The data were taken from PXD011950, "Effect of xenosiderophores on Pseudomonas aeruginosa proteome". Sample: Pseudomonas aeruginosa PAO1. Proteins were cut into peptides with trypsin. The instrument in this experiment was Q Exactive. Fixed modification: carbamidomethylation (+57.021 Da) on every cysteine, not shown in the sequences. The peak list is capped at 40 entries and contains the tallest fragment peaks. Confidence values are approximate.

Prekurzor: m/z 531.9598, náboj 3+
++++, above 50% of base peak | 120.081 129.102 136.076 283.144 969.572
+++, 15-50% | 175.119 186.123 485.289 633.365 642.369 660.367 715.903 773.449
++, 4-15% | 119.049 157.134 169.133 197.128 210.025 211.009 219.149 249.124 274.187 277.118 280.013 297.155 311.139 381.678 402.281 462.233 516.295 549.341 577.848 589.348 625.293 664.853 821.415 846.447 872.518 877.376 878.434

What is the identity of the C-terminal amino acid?
Arginine [R].

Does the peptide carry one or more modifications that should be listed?
No reportable modification.

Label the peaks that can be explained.
175.119 is y1 +R, 402.281 is y3 +VK, 660.367 is y5 +EE, 773.449 is y6 +I, 872.518 is y7 +V, 969.572 is y8 +P, 485.289 is y8++, 549.341 is y9++ +K, 577.848 is y10++ +G, 642.369 is y11++ +E, 715.903 is y12++ +F, 311.139 is b2 +YF, 625.293 is b5 +EGK, 821.415 is b7 +PV, 633.365 is y11-H2O++, 283.144 is a2, 169.133 is internal PV-CO, 186.123 is internal GK, 197.128 is internal PV, 249.124 is internal FE-CO, 277.118 is internal FE, 462.233 is internal FEGK, 120.081 is F immonium, 136.076 is Y immonium

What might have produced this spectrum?
YFEGKPVIEEVKR
Estimated confidence: almost certain, 99%